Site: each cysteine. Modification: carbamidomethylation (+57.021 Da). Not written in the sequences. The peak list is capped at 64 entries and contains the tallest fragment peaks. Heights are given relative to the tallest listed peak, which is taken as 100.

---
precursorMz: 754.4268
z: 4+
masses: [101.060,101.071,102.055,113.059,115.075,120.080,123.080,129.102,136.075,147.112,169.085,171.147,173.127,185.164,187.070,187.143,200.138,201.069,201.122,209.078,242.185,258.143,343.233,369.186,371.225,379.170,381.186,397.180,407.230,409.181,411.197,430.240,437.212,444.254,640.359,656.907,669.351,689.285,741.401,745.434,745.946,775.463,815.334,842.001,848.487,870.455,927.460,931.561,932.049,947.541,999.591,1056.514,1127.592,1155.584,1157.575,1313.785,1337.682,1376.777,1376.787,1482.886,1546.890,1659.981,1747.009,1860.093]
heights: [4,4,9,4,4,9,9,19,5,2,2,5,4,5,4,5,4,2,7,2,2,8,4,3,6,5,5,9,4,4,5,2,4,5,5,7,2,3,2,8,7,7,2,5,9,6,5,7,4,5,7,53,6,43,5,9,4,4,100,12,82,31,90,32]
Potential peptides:
  KLPSDVTEGEVISLGLPFGKVTNLLM(+15.99)LK [99%]
Formula: C137H232N32O41S
Calculated monoisotopic mass: 3013.6773 Da
Precursor error: +0.2 ppm
Bonds covered: 14 of 27
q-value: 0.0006
From protein: Polypyrimidine tract-binding protein 1 (Ptbp1, P17225)
Protein positions: 64-91
Protein's organism: Mus musculus
Residues the ladder does not order: K1-L2, P3-V6, G9-E10, P17-V21, T22-L25, M26-L27
Ions assigned: 1376.787 is y12, 1747.009 is y16, 1546.890 is y14, 1056.514 is b10, 1155.584 is b11, 1860.093 is y17, 1659.981 is y15, 129.102 is y1-H2O, 1482.886 is y14-CH4SO, 848.487 is y7, 102.055 is imm(E), 120.080 is imm(F), 258.143 is int SLG, 745.434 is y13²⁺, 201.122 is int VT, 1127.592 is a11, 371.225 is int ISLG, 870.455 is b8, 640.359 is b6, 1337.682 is b13-H2O, 343.233 is y3-CH4SO, 407.230 is y3, 187.070 is int EG, 173.127 is int VT-CO, 669.351 is b13-H2O²⁺, 147.112 is y1, 242.185 is b2, 741.401 is b7, 430.240 is int PFGK

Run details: Organisms in this study: Homo sapiens and Mus musculus. Sample details: method: HCD, Orbitrap MS/MS peak list (MaxQuant). Digest: trypsin. Peaks come from MaxQuant's processed lists, in which most multiply charged fragments are given as 1+.